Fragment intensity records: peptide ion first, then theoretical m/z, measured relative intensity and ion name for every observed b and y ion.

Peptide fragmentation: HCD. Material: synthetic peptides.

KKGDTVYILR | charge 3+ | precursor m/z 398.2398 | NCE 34
129.102; 291 = b2^2+ | 175.119; 552 = y1 | 201.147; 12 = y3^2+ | 257.197; 53 = b2
265.650; 15 = b5^2+ | 282.679; 36 = y4^2+ | 288.203; 428 = y2 | 314.219; 10 = b3
315.184; 12 = b6^2+ | 401.287; 483 = y3 | 429.246; 65 = b4 | 453.258; 11 = b8^2+
530.293; 165 = b5 | 564.350; 999 = y4 | 629.362; 98 = b6 | 663.419; 36 = y5
792.425; 17 = b7

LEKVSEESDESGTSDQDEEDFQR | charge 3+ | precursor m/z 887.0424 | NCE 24
175.119; 354 = y1 | 243.134; 205 = b2 | 303.178; 263 = y2 | 450.246; 439 = y3
470.297; 285 = b4 | 557.329; 226 = b5 | 565.273; 674 = y4 | 634.755; 184 = y10^2+
686.372; 177 = b6 | 694.315; 500 = y5 | 696.312; 275 = b13^2+ | 713.789; 174 = y12^2+
757.305; 250 = y13^2+ | 797.342; 239 = b15^2+ | 815.415; 207 = b7 | 823.358; 629 = y6
861.371; 347 = b16^2+ | 918.885; 174 = b17^2+ | 938.385; 999 = y7 | 1066.444; 409 = y8
1146.516; 250 = b10 | 1181.471; 635 = y9 | 1233.548; 297 = b11 | 1268.503; 681 = y10
1391.617; 265 = b13

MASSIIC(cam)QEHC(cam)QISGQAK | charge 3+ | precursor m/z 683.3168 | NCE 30
147.113; 115 = y1 | 203.085; 392 = b2 | 218.150; 163 = y2 | 290.117; 100 = b3
346.208; 30 = y3 | 377.149; 30 = b4 | 403.230; 102 = y4 | 490.262; 252 = y5
514.751; 58 = y9^2+ | 579.272; 38 = y10^2+ | 603.346; 99 = y6 | 643.301; 62 = y11^2+
723.302; 703 = b12^2+ | 723.317; 703 = y12^2+ | 731.405; 55 = y7 | 779.844; 999 = b13^2+
779.859; 999 = y13^2+ | 836.401; 292 = y14^2+ | 879.917; 283 = y15^2+ | 891.435; 192 = y8
923.433; 844 = y16^2+ | 958.951; 354 = y17^2+ | 1028.494; 208 = y9 | 1157.537; 111 = y10
1285.595; 75 = y11 | 1445.597; 115 = b12 | 1445.626; 115 = y12 | 1558.681; 37 = b13
1558.710; 37 = y13

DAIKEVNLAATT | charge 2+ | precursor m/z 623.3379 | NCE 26
120.066; 94 = y1 | 187.071; 67 = b2 | 221.113; 704 = y2 | 292.150; 82 = y3
300.155; 84 = b3 | 363.187; 34 = y4 | 385.706; 82 = b7^2+ | 428.250; 78 = b4
442.248; 592 = b8^2+ | 476.271; 24 = y5 | 477.766; 999 = b9^2+ | 513.285; 288 = b10^2+
530.306; 5 = y10^2+ | 557.293; 64 = b5 | 563.809; 361 = b11^2+ | 590.314; 22 = y6
656.361; 133 = b6 | 770.404; 311 = b7 | 883.488; 301 = b8 | 946.520; 41 = y9
954.525; 321 = b9 | 1025.563; 473 = b10 | 1059.604; 7 = y10 | 1126.610; 21 = b11

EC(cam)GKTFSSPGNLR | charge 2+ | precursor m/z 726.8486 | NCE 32
175.119; 165 = y1 | 288.203; 25 = y2 | 290.081; 127 = b2 | 475.197; 48 = b4
553.801; 69 = y10^2+ | 556.320; 347 = y5 | 576.245; 95 = b5 | 582.312; 88 = y11^2+
643.352; 276 = y6 | 662.327; 200 = y12^2+ | 723.313; 52 = b6 | 730.384; 519 = y7
810.345; 23 = b7 | 877.453; 692 = y8 | 978.500; 999 = y9 | 1106.595; 47 = y10
1163.617; 171 = y11

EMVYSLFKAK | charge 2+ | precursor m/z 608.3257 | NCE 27
147.113; 93 = y1 | 218.150; 121 = y2 | 261.090; 708 = b2 | 346.245; 124 = y3
360.159; 244 = b3 | 428.750; 191 = y7^2+ | 478.284; 306 = y8^2+ | 493.313; 224 = y4
523.222; 27 = b4 | 543.804; 127 = y9^2+ | 606.397; 201 = y5 | 610.254; 10 = b5
693.429; 702 = y6 | 723.338; 13 = b6 | 856.493; 999 = y7 | 870.407; 10 = b7
955.561; 502 = y8 | 998.502; 5 = b8 | 1069.539; 34 = b9 | 1086.602; 16 = y9

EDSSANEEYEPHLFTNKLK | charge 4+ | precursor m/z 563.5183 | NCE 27
147.113; 145 = y1 | 245.077; 61 = b2 | 260.197; 52 = y2 | 332.109; 28 = b3
419.141; 51 = b4 | 463.922; 91 = y11^3+ | 490.178; 74 = b5 | 500.801; 93 = y8^2+
549.327; 846 = y9^2+ | 603.382; 36 = y5 | 604.221; 74 = b6 | 613.848; 184 = y10^2+
695.380; 999 = y11^2+ | 733.263; 74 = b7 | 759.901; 356 = y12^2+ | 824.422; 170 = y13^2+
863.535; 59 = y7 | 1097.647; 48 = y9